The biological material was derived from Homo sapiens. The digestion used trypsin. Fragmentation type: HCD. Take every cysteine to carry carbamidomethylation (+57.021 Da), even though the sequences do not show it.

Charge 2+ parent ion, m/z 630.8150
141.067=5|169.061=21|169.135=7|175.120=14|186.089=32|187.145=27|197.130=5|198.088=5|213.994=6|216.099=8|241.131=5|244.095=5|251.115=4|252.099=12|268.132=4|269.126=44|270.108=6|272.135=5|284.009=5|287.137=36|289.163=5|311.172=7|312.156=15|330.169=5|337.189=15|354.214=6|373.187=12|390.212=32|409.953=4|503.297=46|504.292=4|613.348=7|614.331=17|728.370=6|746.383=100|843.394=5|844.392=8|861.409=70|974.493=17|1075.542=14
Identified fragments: 175.120 y1 +R | 289.163 y2 +N | 390.212 y3 +T | 503.297 y4 +L | 746.383 y6 +N[Deamidated]Q | 861.409 y7 +D | 974.493 y8 +L | 1075.542 y9 +T | 186.089 b2 +AN | 287.137 b3 +T | 272.135 y2-NH3 | 373.187 y3-NH3 | 613.348 y5-H2O | 614.331 y5-NH3 | 728.370 y6-H2O | 843.394 y7-H2O | 169.061 b2-NH3 | 269.126 b3-H2O | 270.108 b3-NH3 | 198.088 int NT-H2O | 216.099 int NT | 244.095 int N[Deamidated]Q | 312.156 int TLD-H2O | 330.169 int TLD
Sequence: ANTLDN[Deamidated]QLTNR
Conf.: 0.80
Other candidates: ANTLDNQ[Deamidated]LTNR, 0.20
The doubt is over which residue is modified.
Protein match: Sciellin (SCEL, O95171)
Position in protein: 110-120
Taxon: Homo sapiens